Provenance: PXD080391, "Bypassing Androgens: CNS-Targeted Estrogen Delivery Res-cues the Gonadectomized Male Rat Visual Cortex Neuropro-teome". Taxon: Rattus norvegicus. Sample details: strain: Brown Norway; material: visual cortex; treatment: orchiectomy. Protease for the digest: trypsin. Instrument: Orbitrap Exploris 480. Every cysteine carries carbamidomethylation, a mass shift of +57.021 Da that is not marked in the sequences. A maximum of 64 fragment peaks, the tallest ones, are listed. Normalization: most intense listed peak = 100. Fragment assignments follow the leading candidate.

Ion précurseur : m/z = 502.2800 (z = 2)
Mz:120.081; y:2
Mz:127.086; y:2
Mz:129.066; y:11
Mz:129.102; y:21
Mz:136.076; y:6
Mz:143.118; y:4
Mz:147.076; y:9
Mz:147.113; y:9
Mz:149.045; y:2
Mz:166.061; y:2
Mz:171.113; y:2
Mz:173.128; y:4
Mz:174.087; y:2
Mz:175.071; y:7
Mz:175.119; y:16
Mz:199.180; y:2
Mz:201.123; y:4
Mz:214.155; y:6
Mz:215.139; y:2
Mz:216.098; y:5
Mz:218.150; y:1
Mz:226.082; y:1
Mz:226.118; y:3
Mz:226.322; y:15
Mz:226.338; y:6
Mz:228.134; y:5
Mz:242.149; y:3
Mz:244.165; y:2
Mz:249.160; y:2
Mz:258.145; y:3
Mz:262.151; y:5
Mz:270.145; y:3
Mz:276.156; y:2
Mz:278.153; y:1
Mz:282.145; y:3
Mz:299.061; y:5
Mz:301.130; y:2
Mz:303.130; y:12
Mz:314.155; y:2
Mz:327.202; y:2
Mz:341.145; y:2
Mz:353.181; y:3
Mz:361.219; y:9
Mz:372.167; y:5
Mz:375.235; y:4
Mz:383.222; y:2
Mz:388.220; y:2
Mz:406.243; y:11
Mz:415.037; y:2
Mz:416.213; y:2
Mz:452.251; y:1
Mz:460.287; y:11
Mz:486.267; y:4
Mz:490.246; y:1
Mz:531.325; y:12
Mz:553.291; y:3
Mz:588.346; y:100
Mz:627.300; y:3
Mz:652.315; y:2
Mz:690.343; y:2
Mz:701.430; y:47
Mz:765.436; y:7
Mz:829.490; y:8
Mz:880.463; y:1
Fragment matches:
129.066  internal-GA
143.118  internal-IG-28
147.076  a2
171.113  internal-IG
175.071  b2
175.119  y1
214.155  internal-QI-28
216.098  internal-SQ
228.134  internal-GAV
242.149  internal-QI
262.151  y2
303.130  b3
327.202  internal-GAVV
361.219  y3
388.220  a4
406.243  y8-18^2+
416.213  b4
460.287  y4
531.325  y5
588.346  y6
701.430  y7
829.490  y8
Interpretation: SSQIGAVVSR
Est. probability: 99%
Next best: none found
Modified residues: none | Elemental formula: C41H74N14O15 | Calculated mass: 1002.5458 Da | Share of listed intensity explained: 65% | Bonds covered: 8 of 9 | Source protein: Pyridoxine-5'-phosphate oxidase (Pnpo, O88794) | Location: 164-173 | Protein's organism: Rattus norvegicus | Measured neutral mass: 1002.545 Da